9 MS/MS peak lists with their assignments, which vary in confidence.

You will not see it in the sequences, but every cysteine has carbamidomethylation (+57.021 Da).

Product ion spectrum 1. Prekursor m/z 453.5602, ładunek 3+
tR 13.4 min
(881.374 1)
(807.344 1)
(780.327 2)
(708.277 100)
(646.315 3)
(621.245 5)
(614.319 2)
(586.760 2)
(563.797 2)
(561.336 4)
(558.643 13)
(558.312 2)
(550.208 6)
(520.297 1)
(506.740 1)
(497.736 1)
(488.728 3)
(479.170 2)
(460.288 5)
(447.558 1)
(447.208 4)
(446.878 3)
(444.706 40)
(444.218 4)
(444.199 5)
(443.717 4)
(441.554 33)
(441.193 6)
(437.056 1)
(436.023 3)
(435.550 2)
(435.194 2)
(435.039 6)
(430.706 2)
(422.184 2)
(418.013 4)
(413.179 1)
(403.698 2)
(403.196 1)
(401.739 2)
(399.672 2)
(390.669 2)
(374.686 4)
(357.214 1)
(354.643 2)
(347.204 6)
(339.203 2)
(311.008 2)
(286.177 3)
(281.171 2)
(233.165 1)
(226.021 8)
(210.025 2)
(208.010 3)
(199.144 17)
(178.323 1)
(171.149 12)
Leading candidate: EGRPGDDATLTAR
How sure: 0.90
Peak assignments: 347.20 y3+; 441.19 b9-H2O++; 460.29 y4+; 561.34 y5+; 390.67 b8-H2O++; 780.33 b8-H2O+; 281.17 y5++; 399.67 b8++; 881.37 b9-H2O+; 497.74 b10-H2O++; 447.56 precursor-H2O+++; 506.74 b10++

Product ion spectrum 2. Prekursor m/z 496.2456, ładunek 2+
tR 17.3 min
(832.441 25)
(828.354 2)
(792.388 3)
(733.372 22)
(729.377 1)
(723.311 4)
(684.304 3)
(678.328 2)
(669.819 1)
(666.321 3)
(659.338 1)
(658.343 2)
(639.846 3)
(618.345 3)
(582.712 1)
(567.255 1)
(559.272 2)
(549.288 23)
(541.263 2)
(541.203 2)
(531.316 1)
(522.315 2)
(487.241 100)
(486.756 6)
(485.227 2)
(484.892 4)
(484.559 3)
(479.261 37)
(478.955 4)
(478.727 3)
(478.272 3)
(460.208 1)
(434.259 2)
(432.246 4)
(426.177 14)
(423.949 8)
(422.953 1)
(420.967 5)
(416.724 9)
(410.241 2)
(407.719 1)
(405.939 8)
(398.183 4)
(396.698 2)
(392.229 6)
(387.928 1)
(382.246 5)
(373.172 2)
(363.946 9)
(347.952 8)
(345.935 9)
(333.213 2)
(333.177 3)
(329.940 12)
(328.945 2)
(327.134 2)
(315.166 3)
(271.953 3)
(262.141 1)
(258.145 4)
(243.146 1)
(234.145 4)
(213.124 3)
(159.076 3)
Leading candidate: QAGWDTVSK
How sure: 0.99
Peak assignments: 487.24 precursor-H2O++; 549.29 y5+; 426.18 b4-NH3+; 234.15 y2+; 792.39 y7+; 434.26 y4+; 333.21 y3+; 396.70 y7++; 828.35 b8-NH3+; 541.20 b5-NH3+

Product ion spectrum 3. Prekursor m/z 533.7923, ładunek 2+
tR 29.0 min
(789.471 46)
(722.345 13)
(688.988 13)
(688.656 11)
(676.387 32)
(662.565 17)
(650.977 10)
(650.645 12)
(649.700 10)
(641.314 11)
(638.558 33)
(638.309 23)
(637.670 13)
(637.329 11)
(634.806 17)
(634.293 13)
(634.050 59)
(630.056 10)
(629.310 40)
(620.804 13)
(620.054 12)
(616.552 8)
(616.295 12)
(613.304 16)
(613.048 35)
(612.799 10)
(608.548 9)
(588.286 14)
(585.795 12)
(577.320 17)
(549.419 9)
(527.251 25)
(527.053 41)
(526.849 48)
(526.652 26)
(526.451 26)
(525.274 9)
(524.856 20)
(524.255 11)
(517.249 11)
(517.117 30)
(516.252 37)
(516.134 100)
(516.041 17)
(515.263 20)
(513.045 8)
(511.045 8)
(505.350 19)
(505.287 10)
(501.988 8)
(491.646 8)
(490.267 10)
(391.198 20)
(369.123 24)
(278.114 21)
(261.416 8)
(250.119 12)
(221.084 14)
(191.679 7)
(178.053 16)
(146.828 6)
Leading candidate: NYLVSELTK
How sure: 0.90
Peak assignments: 789.47 y7+; 676.39 y6+; 278.11 b2+; 391.20 b3+; 577.32 y5+; 250.12 a2+; 490.27 b4+

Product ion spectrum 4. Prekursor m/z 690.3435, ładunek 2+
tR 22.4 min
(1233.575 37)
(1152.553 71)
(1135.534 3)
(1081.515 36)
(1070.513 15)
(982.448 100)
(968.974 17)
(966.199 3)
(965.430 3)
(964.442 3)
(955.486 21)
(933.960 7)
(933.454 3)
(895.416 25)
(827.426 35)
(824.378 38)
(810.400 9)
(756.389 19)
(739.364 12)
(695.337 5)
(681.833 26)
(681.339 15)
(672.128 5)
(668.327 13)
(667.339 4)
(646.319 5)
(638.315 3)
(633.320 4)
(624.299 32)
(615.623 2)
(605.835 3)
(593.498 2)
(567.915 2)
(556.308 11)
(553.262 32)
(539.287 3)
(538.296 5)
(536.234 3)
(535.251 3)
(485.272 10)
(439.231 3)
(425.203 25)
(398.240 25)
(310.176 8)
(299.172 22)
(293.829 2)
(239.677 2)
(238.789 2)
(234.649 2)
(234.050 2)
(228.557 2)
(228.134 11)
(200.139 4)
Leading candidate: NIAVSAEAAQDYK
How sure: 0.99
Peak assignments: 982.45 y9+; 1152.55 y11+; 824.38 y7+; 1233.58 b12+; 1081.52 y10+; 827.43 b9+; 624.30 y5+; 553.26 y4+; 681.83 precursor-NH3++; 895.42 y8+; 398.24 b4+; 425.20 y3+; 299.17 b3+; 955.49 b10+; 756.39 b8+; 1070.51 b11+; 681.34 precursor-H2O++; 668.33 b7-NH3+; 739.36 b8-NH3+; 228.13 b2+; 556.31 b6+; 485.27 b5+; 810.40 b9-NH3+; 310.18 y2+; 538.30 b6-H2O+; 695.34 y6+; 633.32 y12++; 667.34 b7-H2O+; 200.14 a2+; 965.43 y9-NH3+; 1135.53 y11-NH3+; 539.29 b6-NH3+; 964.44 y9-H2O+; 536.23 y4-NH3+; 535.25 y4-H2O+

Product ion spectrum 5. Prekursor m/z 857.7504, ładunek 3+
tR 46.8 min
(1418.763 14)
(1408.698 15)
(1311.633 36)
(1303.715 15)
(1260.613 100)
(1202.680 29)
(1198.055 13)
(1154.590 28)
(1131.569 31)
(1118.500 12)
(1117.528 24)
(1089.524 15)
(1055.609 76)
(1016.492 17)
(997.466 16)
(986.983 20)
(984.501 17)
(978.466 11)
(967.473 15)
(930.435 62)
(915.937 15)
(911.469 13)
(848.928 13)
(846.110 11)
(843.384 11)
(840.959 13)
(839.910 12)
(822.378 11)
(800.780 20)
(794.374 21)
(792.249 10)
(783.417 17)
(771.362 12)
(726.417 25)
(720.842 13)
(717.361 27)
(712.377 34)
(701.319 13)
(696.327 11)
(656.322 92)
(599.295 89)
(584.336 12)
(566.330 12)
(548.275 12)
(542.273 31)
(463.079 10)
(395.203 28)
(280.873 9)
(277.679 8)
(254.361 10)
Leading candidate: LQLNDASLEFEPESSQALGFGYR
How sure: 0.90
Peak assignments: 1260.61 b11+; 656.32 y12++; 599.30 y5+; 1311.63 y12+; 712.38 y6+; 542.27 y4+; 1131.57 b10+; 395.20 y3+; 794.37 y14++; 984.50 b9+; 783.42 y7+; 967.47 b9-NH3+; 911.47 y8+; 720.84 y13++

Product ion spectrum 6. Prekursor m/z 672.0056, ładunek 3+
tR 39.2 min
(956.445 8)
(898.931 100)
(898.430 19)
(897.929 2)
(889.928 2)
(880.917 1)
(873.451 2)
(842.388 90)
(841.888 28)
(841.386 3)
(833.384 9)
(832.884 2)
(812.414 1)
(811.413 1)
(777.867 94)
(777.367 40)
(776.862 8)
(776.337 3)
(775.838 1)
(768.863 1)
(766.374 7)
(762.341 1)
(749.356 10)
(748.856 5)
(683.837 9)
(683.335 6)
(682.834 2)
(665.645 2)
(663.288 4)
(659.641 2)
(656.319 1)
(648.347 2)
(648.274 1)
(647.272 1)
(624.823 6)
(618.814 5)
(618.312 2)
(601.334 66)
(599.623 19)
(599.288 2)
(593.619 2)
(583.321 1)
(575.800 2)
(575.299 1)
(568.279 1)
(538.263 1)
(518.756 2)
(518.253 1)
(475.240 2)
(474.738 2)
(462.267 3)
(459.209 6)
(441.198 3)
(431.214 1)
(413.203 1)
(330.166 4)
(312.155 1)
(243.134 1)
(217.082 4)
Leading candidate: IIANYGAGFNNIDIEYAR
How sure: 0.60
Peak assignments: 749.36 y6-NH3+; 683.84 y12-NH3++ isotope; 766.37 y6+; 683.34 y12-NH3++; 618.81 y10-H2O++; 682.83 y12-H2O++; 538.26 y4+; 656.32 y11++

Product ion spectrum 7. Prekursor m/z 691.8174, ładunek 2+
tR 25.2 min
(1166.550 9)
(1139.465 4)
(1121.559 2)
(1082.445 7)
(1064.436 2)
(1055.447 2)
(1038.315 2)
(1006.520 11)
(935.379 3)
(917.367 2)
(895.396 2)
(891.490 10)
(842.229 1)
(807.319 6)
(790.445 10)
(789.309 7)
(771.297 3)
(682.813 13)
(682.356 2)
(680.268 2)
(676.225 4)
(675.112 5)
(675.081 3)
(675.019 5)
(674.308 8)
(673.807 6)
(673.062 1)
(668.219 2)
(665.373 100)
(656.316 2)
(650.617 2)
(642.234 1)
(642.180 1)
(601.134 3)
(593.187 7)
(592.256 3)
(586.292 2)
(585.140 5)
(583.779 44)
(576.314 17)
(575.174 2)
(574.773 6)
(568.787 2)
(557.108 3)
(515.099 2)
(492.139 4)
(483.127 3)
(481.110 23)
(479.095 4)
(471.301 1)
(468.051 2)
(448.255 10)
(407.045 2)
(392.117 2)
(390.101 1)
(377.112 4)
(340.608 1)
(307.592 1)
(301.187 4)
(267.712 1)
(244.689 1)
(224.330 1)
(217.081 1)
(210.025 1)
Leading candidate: SECDTTIQFGPK
How sure: 0.99
Peak assignments: 583.78 y10++; 576.31 y5+; 682.81 precursor-H2O++; 1006.52 y9+; 891.49 y8+; 448.26 y4+; 790.45 y7+; 1166.55 y10+; 1082.45 b9+; 593.19 b5+; 789.31 b7-H2O+; 574.77 y10-H2O++; 807.32 b7+; 676.23 b6-H2O+; 492.14 b4+; 1139.47 b10+; 301.19 y3+; 377.11 b3+; 935.38 b8+; 1064.44 b9-H2O+; 917.37 b8-H2O+; 575.17 b5-H2O+; 217.08 b2+

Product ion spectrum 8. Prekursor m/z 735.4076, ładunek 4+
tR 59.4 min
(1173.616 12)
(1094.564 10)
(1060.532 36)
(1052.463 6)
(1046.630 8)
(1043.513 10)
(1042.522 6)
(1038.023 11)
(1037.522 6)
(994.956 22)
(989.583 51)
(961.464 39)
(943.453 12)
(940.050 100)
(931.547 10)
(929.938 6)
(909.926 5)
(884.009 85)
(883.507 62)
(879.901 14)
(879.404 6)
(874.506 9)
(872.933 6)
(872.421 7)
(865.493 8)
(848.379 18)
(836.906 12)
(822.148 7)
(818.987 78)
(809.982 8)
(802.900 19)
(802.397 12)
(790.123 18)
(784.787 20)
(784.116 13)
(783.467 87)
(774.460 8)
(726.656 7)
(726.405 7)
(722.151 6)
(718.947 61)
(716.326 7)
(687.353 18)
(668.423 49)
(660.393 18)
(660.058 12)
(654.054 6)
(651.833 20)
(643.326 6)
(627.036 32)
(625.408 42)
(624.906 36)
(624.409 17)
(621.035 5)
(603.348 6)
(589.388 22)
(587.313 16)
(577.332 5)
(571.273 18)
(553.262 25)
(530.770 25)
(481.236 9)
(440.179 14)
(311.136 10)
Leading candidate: EAQEIYNIVLEAETSAIQAIKPGIPLK
How sure: 0.90
Peak assignments: 940.05 y18++; 783.47 y15++; 884.01 y17++ isotope; 818.99 y16++; 883.51 y17++; 718.95 y14++; 989.58 y19++; 668.42 y13++; 625.41 y12++ isotope; 961.46 b8+; 1060.53 b9+; 624.91 y12++; 627.04 y18+++; 553.26 b5-H2O+; 589.39 y11++; 790.12 y22+++; 571.27 b5+; 660.39 y19+++ isotope; 848.38 b7+; 624.41 y6+; 440.18 b4-H2O+; 660.06 y19+++; 943.45 b8-H2O+; 1173.62 b10+; 311.14 b3-H2O+; 1043.51 b9-NH3+; 874.51 y17-H2O++; 774.46 y15-H2O++; 809.98 y16-H2O++; 716.33 b6-H2O+; 1042.52 b9-H2O+

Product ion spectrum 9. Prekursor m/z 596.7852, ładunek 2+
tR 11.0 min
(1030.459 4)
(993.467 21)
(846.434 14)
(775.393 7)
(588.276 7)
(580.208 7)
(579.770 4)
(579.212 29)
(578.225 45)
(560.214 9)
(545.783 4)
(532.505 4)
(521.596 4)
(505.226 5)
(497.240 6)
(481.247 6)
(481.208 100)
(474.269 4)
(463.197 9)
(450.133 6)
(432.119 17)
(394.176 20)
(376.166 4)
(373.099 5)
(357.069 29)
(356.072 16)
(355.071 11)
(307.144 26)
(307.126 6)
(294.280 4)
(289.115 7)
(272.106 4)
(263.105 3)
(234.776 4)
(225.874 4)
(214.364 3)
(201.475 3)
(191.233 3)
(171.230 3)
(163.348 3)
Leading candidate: AQM(+15.99)ADSVNNVK
How sure: 0.90
Peak assignments: 993.47 y9+; 846.43 y8+; 775.39 y7+; 588.28 precursor-NH3++; 497.24 y9++; 474.27 y4+

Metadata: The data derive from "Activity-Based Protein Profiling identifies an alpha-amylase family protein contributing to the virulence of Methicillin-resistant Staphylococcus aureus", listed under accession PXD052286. The biological source of the sample is Staphylococcus aureus. Live cells labelled with biotinylated probes (2 µM) or DMSO, lysed in RIPA, streptavidin enrichment, on-bead trypsin digestion, C18 cleanup; nanoLC C18 60 min gradient, Orbitrap Exploris 480 DDA Top20; Proteome Discoverer 2.5. Sample conditions: strain: USA300 JE2; material: cells; medium: tryptic soy agar with 100 mM MgCl2; time: 24 h growth; extract: streptavidin enrichment of probe-labelled proteins. The digestion used trypsin. Fragmentation type: CID.